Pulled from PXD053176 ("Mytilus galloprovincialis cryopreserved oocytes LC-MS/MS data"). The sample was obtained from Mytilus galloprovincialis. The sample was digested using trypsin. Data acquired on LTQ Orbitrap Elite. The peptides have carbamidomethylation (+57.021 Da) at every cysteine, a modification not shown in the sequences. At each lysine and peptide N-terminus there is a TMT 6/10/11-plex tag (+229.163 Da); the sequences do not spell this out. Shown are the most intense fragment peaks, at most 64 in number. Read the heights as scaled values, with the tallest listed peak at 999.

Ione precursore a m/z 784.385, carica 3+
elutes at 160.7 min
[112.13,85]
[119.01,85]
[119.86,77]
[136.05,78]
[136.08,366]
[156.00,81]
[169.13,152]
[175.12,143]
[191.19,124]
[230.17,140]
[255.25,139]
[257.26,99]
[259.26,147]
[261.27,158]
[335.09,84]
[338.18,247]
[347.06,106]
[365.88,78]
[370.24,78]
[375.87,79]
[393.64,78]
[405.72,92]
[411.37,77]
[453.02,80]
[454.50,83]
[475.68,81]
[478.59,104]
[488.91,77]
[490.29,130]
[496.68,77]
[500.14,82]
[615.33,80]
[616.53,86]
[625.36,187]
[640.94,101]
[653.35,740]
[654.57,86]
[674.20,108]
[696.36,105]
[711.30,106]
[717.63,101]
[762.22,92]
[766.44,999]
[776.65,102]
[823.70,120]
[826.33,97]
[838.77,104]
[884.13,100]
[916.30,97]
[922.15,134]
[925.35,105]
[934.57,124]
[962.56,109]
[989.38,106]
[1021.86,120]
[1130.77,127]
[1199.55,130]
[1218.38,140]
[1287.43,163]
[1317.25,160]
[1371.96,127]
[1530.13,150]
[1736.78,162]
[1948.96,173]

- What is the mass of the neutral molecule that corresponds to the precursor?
  It is 2350.133 Da, since (m/z − 1.00728) × 3 gives that value.

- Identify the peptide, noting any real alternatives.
  PYYLPVVEATYDDEEYR, probability 90%

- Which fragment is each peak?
  766.44 -> b4, 653.35 -> b3, 136.08 -> imm. Y, 338.18 -> y2, 625.36 -> a3, 175.12 -> y1, 230.17 -> tag ion, 490.29 -> b2, 934.57 -> a6, 962.56 -> b6, 711.30 -> y5, 826.33 -> y6

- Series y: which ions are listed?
  y1, y2, y5 and y6.

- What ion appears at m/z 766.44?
  Peak m/z 766.44 -> b4: the first 4 residues (PYYL), charge 1+.

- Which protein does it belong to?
  Hemicentin (MGAL_10B047027, A0A8B6FU41), residues 2738 to 2754.

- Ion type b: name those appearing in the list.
  b2, b3, b4 and b6.